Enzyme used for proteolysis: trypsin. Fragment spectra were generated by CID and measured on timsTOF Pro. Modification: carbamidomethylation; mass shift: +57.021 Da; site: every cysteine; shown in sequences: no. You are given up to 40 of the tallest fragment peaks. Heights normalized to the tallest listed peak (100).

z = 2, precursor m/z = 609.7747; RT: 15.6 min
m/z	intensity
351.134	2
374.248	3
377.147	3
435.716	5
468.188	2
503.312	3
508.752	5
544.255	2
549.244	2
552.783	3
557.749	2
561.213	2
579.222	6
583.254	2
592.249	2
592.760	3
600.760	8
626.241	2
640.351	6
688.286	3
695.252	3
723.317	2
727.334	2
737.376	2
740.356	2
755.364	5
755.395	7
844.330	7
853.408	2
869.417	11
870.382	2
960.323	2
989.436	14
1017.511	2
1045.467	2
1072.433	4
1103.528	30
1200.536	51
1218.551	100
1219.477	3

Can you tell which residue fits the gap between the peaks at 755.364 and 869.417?
A residue mass of 114.043, that of asparagine (N), matches the observed gap of 114.053.

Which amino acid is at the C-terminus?
Lysine, symbol K.

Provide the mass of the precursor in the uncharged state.
M = (m/z − 1.00728) × 2 = 1217.535 Da.

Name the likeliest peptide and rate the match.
{"DSFNDHENLK": "99%"}

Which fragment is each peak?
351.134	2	n/a
374.248	3	y3+
377.147	3	int. FND
435.716	5	n/a
468.188	2	n/a
503.312	3	n/a
508.752	5	y8++
544.255	2	n/a
549.244	2	n/a
552.783	3	n/a
557.749	2	n/a
561.213	2	n/a
579.222	6	b5+
583.254	2	n/a
592.249	2	n/a
592.760	3	n/a
600.760	8	p-H2O++
626.241	2	n/a
640.351	6	y5+
688.286	3	n/a
695.252	3	n/a
723.317	2	n/a
727.334	2	n/a
737.376	2	y6-H2O+
740.356	2	n/a
755.364	5	y6+
755.395	7	n/a
844.330	7	n/a
853.408	2	n/a
869.417	11	y7+
870.382	2	n/a
960.323	2	n/a
989.436	14	n/a
1017.511	2	n/a
1045.467	2	n/a
1072.433	4	b9+
1103.528	30	y9+
1200.536	51	n/a
1218.551	100	p+
1219.477	3	n/a

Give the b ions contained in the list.
b5 and b9.

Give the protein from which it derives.
(thale cress) hypothetical protein (AT9943_LOCUS13789, A0A7G2EUJ5), residues 1604 to 1613; it is shared, with other genes numbering 4.

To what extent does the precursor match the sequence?
Calculation gives m/z 609.7729, hence an error of +2.9 ppm.

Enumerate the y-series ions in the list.
y3, y5, y6, y7, y8 and y9.